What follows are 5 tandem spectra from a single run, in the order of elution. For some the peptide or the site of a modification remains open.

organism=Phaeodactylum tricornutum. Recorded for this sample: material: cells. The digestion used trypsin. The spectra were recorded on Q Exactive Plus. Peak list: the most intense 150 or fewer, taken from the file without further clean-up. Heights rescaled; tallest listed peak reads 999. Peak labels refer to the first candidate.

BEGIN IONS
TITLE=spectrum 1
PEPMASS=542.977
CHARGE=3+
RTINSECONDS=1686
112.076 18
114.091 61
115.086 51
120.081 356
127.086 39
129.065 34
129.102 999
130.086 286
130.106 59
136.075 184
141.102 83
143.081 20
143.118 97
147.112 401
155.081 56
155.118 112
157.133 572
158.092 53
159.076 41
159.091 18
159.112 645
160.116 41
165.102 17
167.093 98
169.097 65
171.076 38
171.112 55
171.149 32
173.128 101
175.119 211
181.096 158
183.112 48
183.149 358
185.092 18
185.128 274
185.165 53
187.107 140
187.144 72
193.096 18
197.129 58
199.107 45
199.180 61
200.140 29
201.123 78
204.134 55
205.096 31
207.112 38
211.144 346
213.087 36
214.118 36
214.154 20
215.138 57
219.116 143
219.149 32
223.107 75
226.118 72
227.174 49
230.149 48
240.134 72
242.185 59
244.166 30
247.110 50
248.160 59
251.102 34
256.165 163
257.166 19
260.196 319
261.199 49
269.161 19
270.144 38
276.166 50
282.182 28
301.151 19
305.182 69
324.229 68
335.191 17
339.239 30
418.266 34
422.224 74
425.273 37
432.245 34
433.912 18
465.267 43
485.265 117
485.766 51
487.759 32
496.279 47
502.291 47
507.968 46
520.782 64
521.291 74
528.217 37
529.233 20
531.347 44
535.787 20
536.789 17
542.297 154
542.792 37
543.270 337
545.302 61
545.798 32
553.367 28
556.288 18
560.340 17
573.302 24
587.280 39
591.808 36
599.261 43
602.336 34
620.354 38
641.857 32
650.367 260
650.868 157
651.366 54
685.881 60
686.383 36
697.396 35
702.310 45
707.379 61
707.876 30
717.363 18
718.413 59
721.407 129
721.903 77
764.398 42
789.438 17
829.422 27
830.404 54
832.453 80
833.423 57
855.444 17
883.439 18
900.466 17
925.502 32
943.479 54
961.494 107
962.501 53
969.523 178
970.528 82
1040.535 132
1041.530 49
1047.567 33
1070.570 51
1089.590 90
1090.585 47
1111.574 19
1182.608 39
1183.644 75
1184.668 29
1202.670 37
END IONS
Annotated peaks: 147.112 y1 +K, 260.196 y2 +L, 832.453 y7, 961.494 y8 +E, 1089.590 y9 +K, 545.302 y9++, 1202.670 y10 +L, 650.367 y11++ +P, 685.881 y12++ +A, 721.407 y13++ +A, 185.128 b2 +AI, 256.165 b3 +A, 129.102 y1-H2O, 130.086 y1-NH3, 242.185 y2-H2O, 943.479 y8-H2O, 1184.668 y10-H2O, 641.857 y11-NH3++, 157.133 a2, 240.134 internal-AAP, 282.182 internal-APL, 339.239 internal-PLK, 130.106 y1-H2O M+1, 257.166 b3 M+1, 261.199 y2 M+1, 650.868 y11++ M+1, 651.366 y11++ M+2, 686.383 y12++ M+1, 721.903 y13++ M+1, 962.501 y8 M+1, 1090.585 y9 M+1
Top hit: AIAAPLKESVRDDLK picked at isotope +1 (high, 90%)
Modified residues: none | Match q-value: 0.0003 | Organism: Phaeodactylum tricornutum

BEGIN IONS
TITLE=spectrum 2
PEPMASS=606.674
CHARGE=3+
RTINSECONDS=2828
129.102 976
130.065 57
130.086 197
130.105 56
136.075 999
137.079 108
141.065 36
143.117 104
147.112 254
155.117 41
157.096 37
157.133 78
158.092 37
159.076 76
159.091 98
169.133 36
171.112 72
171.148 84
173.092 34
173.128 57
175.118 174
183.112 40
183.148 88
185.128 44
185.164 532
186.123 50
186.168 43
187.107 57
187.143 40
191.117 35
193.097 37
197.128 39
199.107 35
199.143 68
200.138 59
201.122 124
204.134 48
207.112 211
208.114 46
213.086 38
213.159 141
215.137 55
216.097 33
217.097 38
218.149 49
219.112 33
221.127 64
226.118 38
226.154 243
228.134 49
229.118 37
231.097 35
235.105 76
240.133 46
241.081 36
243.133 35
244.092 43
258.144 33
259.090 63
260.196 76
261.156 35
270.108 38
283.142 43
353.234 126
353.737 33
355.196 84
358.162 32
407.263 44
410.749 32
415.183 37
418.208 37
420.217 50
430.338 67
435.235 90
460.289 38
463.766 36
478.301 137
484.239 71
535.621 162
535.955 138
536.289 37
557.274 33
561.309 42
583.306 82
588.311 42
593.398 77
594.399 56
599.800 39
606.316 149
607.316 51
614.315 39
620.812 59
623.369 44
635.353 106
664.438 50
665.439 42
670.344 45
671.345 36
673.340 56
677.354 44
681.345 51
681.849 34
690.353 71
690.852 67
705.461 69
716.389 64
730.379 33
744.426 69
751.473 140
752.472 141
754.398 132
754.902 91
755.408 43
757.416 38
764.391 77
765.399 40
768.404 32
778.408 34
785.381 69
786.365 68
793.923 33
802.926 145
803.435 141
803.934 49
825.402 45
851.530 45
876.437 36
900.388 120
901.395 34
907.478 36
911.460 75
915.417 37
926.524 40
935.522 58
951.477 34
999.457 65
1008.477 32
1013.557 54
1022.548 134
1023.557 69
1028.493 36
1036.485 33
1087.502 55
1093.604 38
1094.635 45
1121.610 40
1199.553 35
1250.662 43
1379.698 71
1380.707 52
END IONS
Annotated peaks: 147.112 y1 +K, 260.196 y2 +L, 407.263 y3 +F, 204.134 y3++, 478.301 y4 +A, 705.461 y6 +VK, 353.234 y6++, 410.749 y7++ +D, 935.522 y8 +D, 1022.548 y9 +S, 1121.610 y10 +V, 561.309 y10++, 1250.662 y11 +E, 1379.698 y12 +E, 690.353 y12++, 754.398 y13++ +K, 802.926 y14++ +P, 535.621 y14+++, 213.159 b2 +VL, 129.102 y1-H2O, 130.086 y1-NH3, 460.289 y4-H2O, 681.345 y12-H2O++, 793.923 y14-H2O++, 185.164 a2, 355.196 internal-PKE, 358.162 internal-EEV, 484.239 internal-PKEE, 583.306 internal-PKEEV, 130.105 y1-H2O M+1, 186.168 a2 M+1, 353.737 y6++ M+1, 535.955 y14+++ M+1, 536.289 y14+++ M+2, 681.849 y12-H2O++ M+1, 690.852 y12++ M+1, 754.902 y13++ M+1, 755.408 y13++ M+2, 803.435 y14++ M+1, 803.934 y14++ M+2, 1023.557 y9 M+1, 1380.707 y12 M+1
Top hit: VLPKEEVSDDVKAFLK picked at isotope +1 (very high, 99%)
Modified residues: none | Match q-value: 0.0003 | Organism: Phaeodactylum tricornutum

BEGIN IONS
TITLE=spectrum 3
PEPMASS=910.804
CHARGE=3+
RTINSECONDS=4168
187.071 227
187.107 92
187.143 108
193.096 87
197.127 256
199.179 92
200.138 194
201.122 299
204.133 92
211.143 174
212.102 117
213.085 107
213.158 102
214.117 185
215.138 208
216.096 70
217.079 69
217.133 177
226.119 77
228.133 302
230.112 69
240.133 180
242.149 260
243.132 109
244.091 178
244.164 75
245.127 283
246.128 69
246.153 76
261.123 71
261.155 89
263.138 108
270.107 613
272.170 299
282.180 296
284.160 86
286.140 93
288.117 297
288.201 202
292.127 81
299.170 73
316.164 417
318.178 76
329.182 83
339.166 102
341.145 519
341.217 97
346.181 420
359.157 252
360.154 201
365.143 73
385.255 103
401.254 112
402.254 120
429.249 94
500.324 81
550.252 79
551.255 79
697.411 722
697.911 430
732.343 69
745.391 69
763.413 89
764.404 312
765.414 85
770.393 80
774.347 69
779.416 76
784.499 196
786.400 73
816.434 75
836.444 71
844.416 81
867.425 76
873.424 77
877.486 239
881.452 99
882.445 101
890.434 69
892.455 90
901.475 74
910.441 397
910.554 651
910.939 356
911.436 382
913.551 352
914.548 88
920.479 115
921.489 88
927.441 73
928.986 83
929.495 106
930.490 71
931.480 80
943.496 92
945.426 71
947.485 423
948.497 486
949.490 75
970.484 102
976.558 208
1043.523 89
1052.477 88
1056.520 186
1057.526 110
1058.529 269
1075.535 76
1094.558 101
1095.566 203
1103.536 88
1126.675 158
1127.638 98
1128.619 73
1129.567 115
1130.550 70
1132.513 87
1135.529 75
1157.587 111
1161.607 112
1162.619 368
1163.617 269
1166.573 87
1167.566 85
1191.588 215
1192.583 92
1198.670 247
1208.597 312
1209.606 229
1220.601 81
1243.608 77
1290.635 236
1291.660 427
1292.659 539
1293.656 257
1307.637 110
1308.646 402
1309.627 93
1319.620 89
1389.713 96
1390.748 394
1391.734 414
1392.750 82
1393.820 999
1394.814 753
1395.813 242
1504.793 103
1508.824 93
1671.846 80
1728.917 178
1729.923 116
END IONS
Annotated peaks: 272.170 y2 +PR, 385.255 y3 +L, 784.499 y7, 913.551 y8 +E, 1126.675 y10 +NV, 1393.820 y13 +PGL, 697.411 y13++, 1508.824 y14 +D, 836.444 y15++ +Y, 1728.917 y16 +G, 928.986 y17++ +Q, 1129.567 y21++, 187.071 b2 +DA, 288.117 b3 +T, 359.157 b4 +A, 774.347 b8, 873.424 b9 +V, 920.479 y17-NH3++, 270.107 b3-H2O, 341.145 b4-H2O, 1220.601 b24-H2O++, 242.149 internal-ALG, 697.911 y13++ M+1, 914.548 y8 M+1, 929.495 y17++ M+1, 1394.814 y13 M+1, 1395.813 y13 M+2, 1729.923 y16 M+1
Top hit: DATALGMNVQGYDPGLNVESALKLPR picked at isotope +1 (very high, 99%)
Modified residues: none | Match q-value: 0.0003 | Organism: Phaeodactylum tricornutum

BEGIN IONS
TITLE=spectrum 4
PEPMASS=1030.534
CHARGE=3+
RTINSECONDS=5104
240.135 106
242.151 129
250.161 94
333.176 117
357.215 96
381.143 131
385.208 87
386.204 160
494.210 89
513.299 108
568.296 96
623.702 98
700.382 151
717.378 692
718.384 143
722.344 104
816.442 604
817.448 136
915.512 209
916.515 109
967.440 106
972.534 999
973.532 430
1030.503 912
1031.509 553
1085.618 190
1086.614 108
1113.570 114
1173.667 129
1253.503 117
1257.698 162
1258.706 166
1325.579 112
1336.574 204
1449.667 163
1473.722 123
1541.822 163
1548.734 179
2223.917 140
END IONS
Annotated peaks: 333.176 y2 +E(cam)K, 717.378 y6, 816.442 y7 +V, 915.512 y8 +V, 972.534 y9 +G, 1085.618 y10 +L, 1257.698 y12 +TA, 1541.822 y16, 700.382 b6, 1336.574 b11, 1449.667 b12 +L, 1548.734 b13 +V, 242.151 internal-ALG, 385.208 internal-DLVG, 718.384 y6 M+1, 817.448 y7 M+1, 916.515 y8 M+1, 973.532 y9 M+1, 1086.614 y10 M+1, 1258.706 y12 M+1
Top hit: SKIEEINDEYDLVGGGLTALGVVGDLVE(cam)K (very low, 35%)

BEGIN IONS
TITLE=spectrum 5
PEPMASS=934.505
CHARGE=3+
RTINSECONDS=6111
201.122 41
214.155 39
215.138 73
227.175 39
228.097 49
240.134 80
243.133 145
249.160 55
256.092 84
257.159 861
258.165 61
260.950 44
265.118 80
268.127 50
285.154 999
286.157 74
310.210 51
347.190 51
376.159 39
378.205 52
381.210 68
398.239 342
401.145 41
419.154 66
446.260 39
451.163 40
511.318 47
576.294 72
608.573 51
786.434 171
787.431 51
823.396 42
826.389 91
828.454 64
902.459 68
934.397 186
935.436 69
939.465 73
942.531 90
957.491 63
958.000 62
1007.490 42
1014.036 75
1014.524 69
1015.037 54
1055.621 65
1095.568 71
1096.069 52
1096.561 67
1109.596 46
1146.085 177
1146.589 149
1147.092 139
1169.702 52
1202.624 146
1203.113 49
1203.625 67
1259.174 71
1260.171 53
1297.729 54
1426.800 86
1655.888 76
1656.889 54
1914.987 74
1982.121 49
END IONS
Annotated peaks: 347.190 y3 +AEK, 576.294 y5 +TQ, 786.434 y7 +PL, 942.531 y8 +R, 1055.621 y9 +L, 1297.729 y11 +EI, 1426.800 y12 +E, 1655.888 y14 +TQ, 828.454 y14++, 957.491 y16++ +EE, 1014.036 y17++ +I, 1095.568 y18++ +Y, 1146.085 y19++ +T, 1202.624 y20++ +L, 1259.174 y21++ +I, 285.154 b2 +(cam)-NL, 398.239 b3 +I, 511.318 b4 +L, 268.127 b2-NH3, 381.210 b3-NH3, 257.159 a2, 215.138 internal-LT, 227.175 internal-LI, 243.133 internal-IE, 265.118 internal-TY, 258.165 a2 M+1, 286.157 b2 M+1, 787.431 y7 M+1, 958.000 y16++ M+1, 1096.069 y18++ M+1, 1096.561 y18++ M+2, 1146.589 y19++ M+1, 1147.092 y19++ M+2, 1656.889 y14 M+1
Top hit: (cam)-NLILTYIEETQEEILRPLTQAEK (low, 60%)